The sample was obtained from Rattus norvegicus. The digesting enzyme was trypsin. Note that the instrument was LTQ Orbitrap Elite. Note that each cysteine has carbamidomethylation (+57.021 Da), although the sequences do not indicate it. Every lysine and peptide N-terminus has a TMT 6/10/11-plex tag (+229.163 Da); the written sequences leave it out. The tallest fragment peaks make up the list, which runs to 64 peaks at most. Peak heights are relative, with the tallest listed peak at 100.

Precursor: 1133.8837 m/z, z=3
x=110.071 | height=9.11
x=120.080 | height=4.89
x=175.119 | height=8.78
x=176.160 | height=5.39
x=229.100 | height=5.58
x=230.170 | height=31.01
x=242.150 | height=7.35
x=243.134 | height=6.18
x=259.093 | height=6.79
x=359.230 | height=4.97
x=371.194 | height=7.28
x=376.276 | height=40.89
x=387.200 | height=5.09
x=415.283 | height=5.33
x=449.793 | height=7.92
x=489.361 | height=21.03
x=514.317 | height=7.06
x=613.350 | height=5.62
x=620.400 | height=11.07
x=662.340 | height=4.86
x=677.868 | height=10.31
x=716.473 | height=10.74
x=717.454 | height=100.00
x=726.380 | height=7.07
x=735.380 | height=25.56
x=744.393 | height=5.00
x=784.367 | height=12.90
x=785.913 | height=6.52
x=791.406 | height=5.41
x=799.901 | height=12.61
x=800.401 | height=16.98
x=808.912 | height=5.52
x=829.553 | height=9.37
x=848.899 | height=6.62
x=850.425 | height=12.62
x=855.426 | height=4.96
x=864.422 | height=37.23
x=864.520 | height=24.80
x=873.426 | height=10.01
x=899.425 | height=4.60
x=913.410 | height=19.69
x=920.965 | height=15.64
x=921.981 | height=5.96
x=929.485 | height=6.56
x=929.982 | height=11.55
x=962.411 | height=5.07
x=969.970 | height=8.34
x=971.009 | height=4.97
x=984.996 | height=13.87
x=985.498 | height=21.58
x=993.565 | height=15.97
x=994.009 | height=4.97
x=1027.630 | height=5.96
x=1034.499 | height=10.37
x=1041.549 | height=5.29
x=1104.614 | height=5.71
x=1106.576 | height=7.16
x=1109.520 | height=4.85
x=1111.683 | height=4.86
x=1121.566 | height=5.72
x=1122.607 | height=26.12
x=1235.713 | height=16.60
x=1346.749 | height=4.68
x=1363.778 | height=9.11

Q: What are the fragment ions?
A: 376.276 -> y1 +K, 489.361 -> y2 +L, 620.400 -> y3 +M, 717.454 -> y4 +P, 359.230 -> y4++, 864.520 -> y5 +F, 993.565 -> y6 +E, 1122.607 -> y7 +E, 716.473 -> b2 +KE, 829.553 -> b3 +L, 415.283 -> b3++, 449.793 -> b4-H3PO4++, 514.317 -> b5-H3PO4++, 662.340 -> b7-H3PO4++, 784.367 -> b9-H3PO4++, 848.899 -> b10-H3PO4++, 913.410 -> b11-H3PO4++, 229.100 -> int. PM, 242.150 -> int. LQ, 243.134 -> int. EL, 259.093 -> int. EE, 371.194 -> int. ELQ, 120.080 -> imm(F), 230.170 -> cleaved tag

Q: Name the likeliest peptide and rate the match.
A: {"KELS(+79.97)EES(+79.97)EDEELQLEEFPMLK": "near certain, 99%"}

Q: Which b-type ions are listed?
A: b2 and b3.

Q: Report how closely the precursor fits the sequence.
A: The calculated value is m/z 1133.8773, and the resulting error is +5.6 ppm.